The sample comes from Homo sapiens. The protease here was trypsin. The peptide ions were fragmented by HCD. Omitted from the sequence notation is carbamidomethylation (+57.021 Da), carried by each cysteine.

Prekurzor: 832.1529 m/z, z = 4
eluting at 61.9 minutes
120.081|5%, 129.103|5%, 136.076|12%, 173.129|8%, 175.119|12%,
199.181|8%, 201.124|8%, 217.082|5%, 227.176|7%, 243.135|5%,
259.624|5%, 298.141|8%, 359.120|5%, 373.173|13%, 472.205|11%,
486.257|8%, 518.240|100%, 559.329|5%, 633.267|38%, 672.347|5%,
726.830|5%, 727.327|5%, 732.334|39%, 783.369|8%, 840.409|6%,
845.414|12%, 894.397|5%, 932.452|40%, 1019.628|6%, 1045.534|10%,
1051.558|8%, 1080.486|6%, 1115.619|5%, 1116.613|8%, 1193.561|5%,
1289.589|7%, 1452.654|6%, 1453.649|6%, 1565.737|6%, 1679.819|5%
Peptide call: DTVGIWGEGKDMYLILENDMLSLVDPMDR (prob. 99%)
Precursor mass error: +3.3 ppm | Intensity explained: 84% | Source protein: Amyloid beta precursor protein binding family B member 2 (APBB2, Q92870) | Protein positions: 459-487 | Taxon: Homo sapiens | Observed mass: 3324.582 Da
Ion assignments:
- 136.076: imm(Y)
- 173.129: internal-TV-CO
- 175.119: y1
- 199.181: internal-LI-CO
- 201.124: internal-TV
- 217.082: b2
- 227.176: internal-LI
- 243.135: internal-LE
- 259.624: y4^2
- 298.141: b3-H2O
- 359.120: internal-END
- 373.173: b4
- 472.205: internal-LEND
- 486.257: b5
- 518.240: y4
- 633.267: y5
- 726.830: b13^2
- 727.327: b13^2 13C
- 732.334: y6
- 783.369: b14^2
- 845.414: y7
- 932.452: y8
- 1045.534: y9
- 1289.589: b12
- 1452.654: b13
- 1453.649: b13 13C
- 1565.737: b14